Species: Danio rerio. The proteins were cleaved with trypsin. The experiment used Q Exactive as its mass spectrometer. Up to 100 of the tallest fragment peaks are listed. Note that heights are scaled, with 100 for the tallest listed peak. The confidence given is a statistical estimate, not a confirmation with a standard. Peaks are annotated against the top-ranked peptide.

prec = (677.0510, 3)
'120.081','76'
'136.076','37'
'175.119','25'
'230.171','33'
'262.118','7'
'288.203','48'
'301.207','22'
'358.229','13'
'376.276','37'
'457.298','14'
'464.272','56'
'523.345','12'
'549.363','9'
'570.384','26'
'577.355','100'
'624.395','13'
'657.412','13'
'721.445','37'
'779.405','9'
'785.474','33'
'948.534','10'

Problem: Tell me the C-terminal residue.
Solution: K, lysine.

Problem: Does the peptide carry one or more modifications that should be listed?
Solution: Yes. To report: a TMT 6/10/11-plex tag on the N-terminus and a TMT 6/10/11-plex tag on K13.

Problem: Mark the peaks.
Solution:
120.081	immonium F
136.076	immonium Y
230.171	whole tag
262.118	int FN
358.229	b1
376.276	y1
457.298	b2
523.345	y2
570.384	b3
624.395	y3
657.412	b4
721.445	y4
785.474	b5
948.534	b6

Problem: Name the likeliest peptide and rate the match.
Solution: [+229.1629]-QVISQYFNVPTFK[+229.1629]
Match confidence: firm, 99%

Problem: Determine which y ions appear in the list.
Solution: y1, y2, y3 and y4.

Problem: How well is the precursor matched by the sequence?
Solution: Calculated m/z: 677.0556; error: -6.8 ppm.

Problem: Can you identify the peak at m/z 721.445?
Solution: At m/z 721.445: y4, corresponding to the last 4 residues (PTFK), charge 1+.

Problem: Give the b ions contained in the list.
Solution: b1, b2, b3, b4, b5 and b6.